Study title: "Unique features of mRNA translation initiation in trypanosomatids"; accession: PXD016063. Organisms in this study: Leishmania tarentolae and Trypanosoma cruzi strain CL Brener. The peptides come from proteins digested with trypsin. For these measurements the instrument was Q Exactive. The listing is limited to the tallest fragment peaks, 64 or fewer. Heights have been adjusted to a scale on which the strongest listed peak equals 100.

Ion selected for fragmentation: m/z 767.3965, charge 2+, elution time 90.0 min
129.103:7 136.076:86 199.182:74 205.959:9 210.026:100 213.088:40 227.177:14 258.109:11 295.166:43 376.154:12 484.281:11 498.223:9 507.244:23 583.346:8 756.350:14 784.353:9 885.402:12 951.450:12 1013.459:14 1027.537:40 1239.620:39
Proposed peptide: LIQEVKDSNPDYI (strong)
Modified residues: none
Precursor mass error: +4.0 ppm
Matched intensity: 70%
Annotated peaks:
* 295.17 = y2+
* 507.24 = y4+
* 951.45 = y8+
* 227.18 = b2+
* 484.28 = b4+
* 583.35 = b5+
* 1027.54 = b9+
* 1239.62 = b11+
* 199.18 = a2+
* 213.09 = internal-PD
* 258.11 = internal-QE
* 376.15 = internal-PDY
* 136.08 = imm(Y)